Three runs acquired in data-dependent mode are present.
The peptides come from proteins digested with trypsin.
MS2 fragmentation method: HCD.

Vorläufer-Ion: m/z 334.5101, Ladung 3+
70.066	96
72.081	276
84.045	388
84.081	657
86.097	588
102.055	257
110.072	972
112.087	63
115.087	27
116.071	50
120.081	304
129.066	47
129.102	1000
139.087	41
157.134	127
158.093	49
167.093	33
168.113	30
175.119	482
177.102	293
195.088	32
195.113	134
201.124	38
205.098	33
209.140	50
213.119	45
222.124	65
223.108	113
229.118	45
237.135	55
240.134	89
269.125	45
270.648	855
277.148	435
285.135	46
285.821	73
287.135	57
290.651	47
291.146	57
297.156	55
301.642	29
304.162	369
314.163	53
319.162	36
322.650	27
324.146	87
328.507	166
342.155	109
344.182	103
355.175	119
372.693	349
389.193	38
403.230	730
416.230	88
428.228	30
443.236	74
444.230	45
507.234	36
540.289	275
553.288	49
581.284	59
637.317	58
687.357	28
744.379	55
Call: EKGFHVER [almost certain, 99%]
Monoisotopic mass: 1000.5090 Da
Explained intensity: 67%
Measured neutral mass: 1000.508 Da
Assignments:
imm(H) 110.07
y_4²⁺ 270.65
y_3 403.23
imm(K-NH3) 84.08
y_1 175.12
imm(E-H2O) 84.05
y_2 304.16
y_6²⁺ 372.69
imm(F) 120.08
internal GF-CO 177.10
imm(V) 72.08
y_4 540.29
a_1 102.06
precursor-H2O³⁺ 328.51
b_4-NH3²⁺ 223.11
internal GFH 342.16
y_5²⁺ 344.18
b_2-H2O 240.13
imm(R-NH3) 112.09
b_5-H2O 581.28
y_2-NH3 287.14
b_5-H2O²⁺ 291.15
b_3-H2O 297.16
y_6 744.38
internal HV 237.14
internal HV-CO 209.14
y_1-NH3 158.09
internal FH 285.14
internal VE 229.12
internal VE-CO 201.12
internal GF 205.10
y_7-NH3²⁺ 428.23
y_5 687.36